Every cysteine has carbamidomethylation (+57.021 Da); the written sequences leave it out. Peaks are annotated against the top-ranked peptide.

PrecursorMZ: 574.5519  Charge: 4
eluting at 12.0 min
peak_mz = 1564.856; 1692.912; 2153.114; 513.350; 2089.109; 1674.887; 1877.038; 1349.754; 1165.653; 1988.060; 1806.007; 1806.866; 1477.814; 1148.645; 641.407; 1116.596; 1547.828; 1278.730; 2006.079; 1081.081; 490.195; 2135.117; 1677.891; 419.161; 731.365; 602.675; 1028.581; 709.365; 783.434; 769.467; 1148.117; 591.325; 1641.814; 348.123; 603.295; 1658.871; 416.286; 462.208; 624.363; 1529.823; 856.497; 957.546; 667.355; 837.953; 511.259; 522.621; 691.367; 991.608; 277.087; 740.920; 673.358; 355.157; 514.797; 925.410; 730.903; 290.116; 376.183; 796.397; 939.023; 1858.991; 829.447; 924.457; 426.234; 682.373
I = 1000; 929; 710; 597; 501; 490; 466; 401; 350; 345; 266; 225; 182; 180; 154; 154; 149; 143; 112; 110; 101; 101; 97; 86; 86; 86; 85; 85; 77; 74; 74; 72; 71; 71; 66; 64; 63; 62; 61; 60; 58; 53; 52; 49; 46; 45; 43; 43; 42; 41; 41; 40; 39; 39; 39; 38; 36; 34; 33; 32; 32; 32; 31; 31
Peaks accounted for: 513.350 y4, 641.407 y5 +Q, 769.467 y6 +Q, 856.497 y7 +S, 957.546 y8 +T, 1028.581 y9 +A, 514.797 y9^2, 1165.653 y10 +H, 1278.730 y11 +L, 1349.754 y12 +A, 1477.814 y13 +Q, 1564.856 y14 +S, 1692.912 y15 +Q, 1806.007 y16 +L, 602.675 y16^3, 1877.038 y17 +A, 939.023 y17^2, 2006.079 y18 +E, 2153.114 y19 +M(ox), 290.116 b3 +AAM(ox), 419.161 b4 +E, 490.195 b5 +A, 730.903 y13-NH3^2, 1547.828 y14-NH3, 1674.887 y15-H2O, 837.953 y15-H2O^2, 1988.060 y18-H2O, 2089.109 y19-CH4SO, 2135.117 y19-H2O, 277.087 int(M(ox)E), 348.123 int(AM(ox)E)
Candidates, best first:
  AAM(ox)EALQSQALHATSQQPLRK (0.99)
Chemical formula: C96H163N31O32S; Precursor mass error: -0.7 ppm; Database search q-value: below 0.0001; From protein: Septin-8 (Septin8, Q8CHH9); Position in protein: 403-423; Taxon: Mus musculus; Measured neutral mass: 2294.178 Da; Order not shown by the fragments: P18-K21

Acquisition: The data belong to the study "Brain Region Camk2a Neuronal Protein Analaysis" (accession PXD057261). Species of origin: Mus musculus. The protein sample was treated with trypsin for digestion. Instrument | timsTOF Pro.